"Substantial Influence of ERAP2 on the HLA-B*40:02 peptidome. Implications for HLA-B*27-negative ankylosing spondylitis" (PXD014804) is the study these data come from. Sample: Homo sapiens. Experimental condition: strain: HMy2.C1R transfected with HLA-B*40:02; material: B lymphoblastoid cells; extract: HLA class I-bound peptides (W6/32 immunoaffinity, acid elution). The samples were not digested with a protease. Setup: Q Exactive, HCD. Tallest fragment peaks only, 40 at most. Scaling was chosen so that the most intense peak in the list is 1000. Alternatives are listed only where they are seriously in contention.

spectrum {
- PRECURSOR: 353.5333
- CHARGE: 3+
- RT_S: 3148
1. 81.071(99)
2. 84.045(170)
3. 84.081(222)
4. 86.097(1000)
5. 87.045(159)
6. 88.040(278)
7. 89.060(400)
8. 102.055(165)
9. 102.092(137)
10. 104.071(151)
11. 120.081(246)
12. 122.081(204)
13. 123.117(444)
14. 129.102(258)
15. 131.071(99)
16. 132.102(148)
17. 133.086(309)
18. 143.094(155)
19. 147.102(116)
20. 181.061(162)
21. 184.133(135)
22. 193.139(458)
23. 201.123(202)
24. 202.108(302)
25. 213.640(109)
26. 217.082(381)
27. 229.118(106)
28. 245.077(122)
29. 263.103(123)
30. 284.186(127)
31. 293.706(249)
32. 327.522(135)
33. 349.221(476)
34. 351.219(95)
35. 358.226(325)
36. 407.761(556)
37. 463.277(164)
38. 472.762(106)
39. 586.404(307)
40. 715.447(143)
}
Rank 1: DEVEGLKRL, confident
Modified residues: none; Molecular formula: C45H79N13O16; Cleavages seen: 4 of 8; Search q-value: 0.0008; Protein: Cleavage and polyadenylation specificity factor subunit 5 (NUDT21, O43809); Residues: 116-124; Observed mass: 1057.578 Da; Stretches of unproven order: D1-E2, G5-R8
Identified fragments:
y1: 132.10
y5: 586.40
y5^2: 293.71
y6: 715.45
y6^2: 358.23
y7^2: 407.76
b2: 245.08
y6-H2O^2: 349.22
y8-H2O^2: 463.28
a1: 88.04
a2: 217.08
int. EV-CO: 201.12
int. EV: 229.12
Imm-E-H2O: 84.05
Imm-K-NH3: 84.08
Imm-L/I: 86.10
Imm-E: 102.06